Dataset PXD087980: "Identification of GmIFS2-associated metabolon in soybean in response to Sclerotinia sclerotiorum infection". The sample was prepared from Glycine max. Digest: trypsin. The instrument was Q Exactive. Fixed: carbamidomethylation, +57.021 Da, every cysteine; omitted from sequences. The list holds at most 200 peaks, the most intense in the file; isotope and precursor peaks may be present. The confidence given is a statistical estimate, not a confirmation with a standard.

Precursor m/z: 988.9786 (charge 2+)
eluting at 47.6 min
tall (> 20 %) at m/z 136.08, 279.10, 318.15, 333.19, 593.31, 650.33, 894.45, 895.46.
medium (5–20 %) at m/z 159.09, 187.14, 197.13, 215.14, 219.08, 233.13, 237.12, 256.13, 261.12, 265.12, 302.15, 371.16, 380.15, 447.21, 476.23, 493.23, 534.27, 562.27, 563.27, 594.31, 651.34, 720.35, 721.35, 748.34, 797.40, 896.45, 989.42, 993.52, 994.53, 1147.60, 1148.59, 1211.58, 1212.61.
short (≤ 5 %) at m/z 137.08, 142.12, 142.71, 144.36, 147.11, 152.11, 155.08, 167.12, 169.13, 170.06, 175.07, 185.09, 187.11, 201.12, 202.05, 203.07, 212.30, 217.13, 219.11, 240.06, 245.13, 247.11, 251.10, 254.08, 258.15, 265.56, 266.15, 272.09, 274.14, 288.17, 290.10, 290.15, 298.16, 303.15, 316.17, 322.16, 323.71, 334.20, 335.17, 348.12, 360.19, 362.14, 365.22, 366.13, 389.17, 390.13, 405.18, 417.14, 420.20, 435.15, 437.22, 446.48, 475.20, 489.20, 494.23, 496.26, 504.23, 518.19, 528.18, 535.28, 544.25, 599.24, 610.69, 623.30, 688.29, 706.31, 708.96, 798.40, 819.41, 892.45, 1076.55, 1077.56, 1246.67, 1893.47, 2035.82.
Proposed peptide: LTYDSSVAM[Oxidation]VPFGPYWK (99%)
Calculated monoisotopic mass: 1975.9390 Da
Precursor mass error: +1.9 ppm
Bond coverage: 11 of 16
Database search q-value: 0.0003
Observed mass: 1975.943 Da
Order not fixed by the main ion series: L1-T2, Y3-D4, S5-V7, A8-M9
Annotation: y1 +K (147.11), y2 +W (333.19), y3 +Y (496.26), y4 +P (593.31), y5 +G (650.33), y6 +F (797.40), y7 +P (894.45), y8 +V (993.52), y10 +AM[Oxidation] (1211.58), b2 +LT (215.14), b4 +YD (493.23), y2-NH3 (316.17), y9-CH4SO (1076.55), y9-NH3^2+ (562.27), y10-CH4SO (1147.60), y11-CH4SO (1246.67), b2-H2O (197.13), b3-H2O (360.19), a2 (187.14), internal GP (155.08), internal SS (175.07), internal SV (187.11), internal DS (203.07), internal PF-CO (217.13), internal AM[Oxidation] (219.08), internal M[Oxidation]V-CO (219.11), internal PY-CO (233.13), internal TY-CO (237.12), internal PF (245.13), internal M[Oxidation]V (247.11), internal YD-CO (251.10), internal SSV-H2O (256.13), internal SVA (258.15), internal PY (261.12), internal TY (265.12), internal DSS-H2O (272.09), internal SSV (274.14), internal YD (279.10), internal DSS (290.10), internal PFG (302.15), internal VAM[Oxidation] (318.15), internal YDS-H2O (348.12), internal TYD-H2O (362.14), internal YDS (366.13), internal TYD (380.15), internal DSSV (389.17), internal PYW (447.21), internal GPYW (504.23), immonium Y (136.08), immonium W (159.09), immonium Y iso1 (137.08), internal PFG iso1 (303.15), y2 iso1 (334.20), b4 iso1 (494.23), y4 iso1 (594.31), y5 iso1 (651.34), y6 iso1 (798.40), y7 iso1 (895.46), y8 iso1 (994.53), y9-CH4SO iso1 (1077.56), y10-CH4SO iso1 (1148.59)